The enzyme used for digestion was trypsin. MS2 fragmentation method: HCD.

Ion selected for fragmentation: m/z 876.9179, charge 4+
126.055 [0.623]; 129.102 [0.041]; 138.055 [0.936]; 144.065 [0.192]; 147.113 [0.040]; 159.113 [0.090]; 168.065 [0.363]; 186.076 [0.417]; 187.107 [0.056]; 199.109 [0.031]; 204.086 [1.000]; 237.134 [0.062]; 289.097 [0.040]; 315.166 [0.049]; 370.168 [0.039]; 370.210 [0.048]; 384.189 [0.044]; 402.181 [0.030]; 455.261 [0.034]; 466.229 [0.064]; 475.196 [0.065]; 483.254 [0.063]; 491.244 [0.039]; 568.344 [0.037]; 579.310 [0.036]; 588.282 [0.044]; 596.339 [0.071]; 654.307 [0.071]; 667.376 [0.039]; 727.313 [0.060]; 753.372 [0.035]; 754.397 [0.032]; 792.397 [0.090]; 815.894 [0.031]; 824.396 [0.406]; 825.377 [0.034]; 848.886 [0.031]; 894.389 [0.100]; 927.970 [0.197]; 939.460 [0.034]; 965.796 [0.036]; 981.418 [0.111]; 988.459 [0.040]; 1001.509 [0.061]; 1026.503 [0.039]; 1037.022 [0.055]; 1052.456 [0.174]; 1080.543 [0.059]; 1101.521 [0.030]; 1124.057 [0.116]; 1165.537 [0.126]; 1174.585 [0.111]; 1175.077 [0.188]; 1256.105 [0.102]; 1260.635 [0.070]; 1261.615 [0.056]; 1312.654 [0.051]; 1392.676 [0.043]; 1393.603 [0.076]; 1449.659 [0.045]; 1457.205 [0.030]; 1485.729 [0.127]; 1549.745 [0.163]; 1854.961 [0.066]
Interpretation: SVQC(+57.02)LYTSSAFPSGKPQPHSSVVYSEAGK and O-linked sugar of composition HexNAc2 (+406.159 Da), position not fixed by the fragments
Probability: 90%
Alternative assignments: none
Peaks accounted for: 204.09 (oxonium HexNAc) | 138.06 (oxonium HexNAc fragment) | 186.08 (oxonium HexNAc-H2O) | 168.07 (oxonium HexNAc-2H2O) | 927.97 (y(18)++) | 144.07 (oxonium HexNAc fragment) | 1175.08 (y(23)++ iso1) | 1549.75 (Y0++) | 1485.73 (y(14)+) | 1124.06 (y(22)++) | 1174.59 (y(23)++) | 1256.11 (y(24)++) | 159.11 (a(2)+) | 654.31 (y(6)+) | 1260.64 (y(12)+) | 1854.96 (y(18)+) | 475.20 (b(4)+) | 1001.51 (y(19)++) | 1080.54 (y(21)++) | 187.11 (b(2)+) | 1037.02 (y(20)++) | 1312.65 (y(25)++) | 315.17 (b(3)+) | 370.21 (int PSGK) | 588.28 (b(5)+) | 1392.68 (y(26)++) | 129.10 (y(1)-H2O+) | 289.10 (int QC(+57.02)) | 147.11 (y(1)+) | 491.24 (y(5)+) | 1026.50 (y(10)+) | 965.80 (b(27)+++) | 753.37 (y(7)+) | 939.46 (y(9)+) | 402.18 (int QC(+57.02)L)